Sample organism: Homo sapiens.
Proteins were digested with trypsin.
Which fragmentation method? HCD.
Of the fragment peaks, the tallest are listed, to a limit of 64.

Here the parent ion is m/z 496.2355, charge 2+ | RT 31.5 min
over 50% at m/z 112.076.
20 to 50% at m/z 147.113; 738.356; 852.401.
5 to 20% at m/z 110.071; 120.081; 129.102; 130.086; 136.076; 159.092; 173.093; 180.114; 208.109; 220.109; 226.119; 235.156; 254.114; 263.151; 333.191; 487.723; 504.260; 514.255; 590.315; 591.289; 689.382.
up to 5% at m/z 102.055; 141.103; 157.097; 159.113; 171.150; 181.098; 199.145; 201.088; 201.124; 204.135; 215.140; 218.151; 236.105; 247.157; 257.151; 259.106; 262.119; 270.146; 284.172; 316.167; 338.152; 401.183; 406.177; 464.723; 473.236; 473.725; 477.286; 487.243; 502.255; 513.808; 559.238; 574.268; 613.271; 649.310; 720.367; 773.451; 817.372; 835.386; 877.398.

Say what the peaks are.
y1 147.113; y2 333.191; y4 504.260; y5 591.289; y6 738.356; y7 852.401; b2 254.114; b3 401.183; y1-H2O 129.102; y1-NH3 130.086; y2-NH3 316.167; y5-NH3 574.268; b2-H2O 236.105; a1 112.076; a2 226.119; parent-NH3^2+ 487.723; internal SGN 259.106; internal NF 262.119; imm F 120.081; imm W 159.092

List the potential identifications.
[Acetyl]-PNFSGNWK, probability 0.99

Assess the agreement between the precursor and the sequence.
Since the calculated m/z is 496.2352, the error works out to +0.5 ppm.

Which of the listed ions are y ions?
y1, y2, y4, y5, y6 and y7.

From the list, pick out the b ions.
b2 and b3.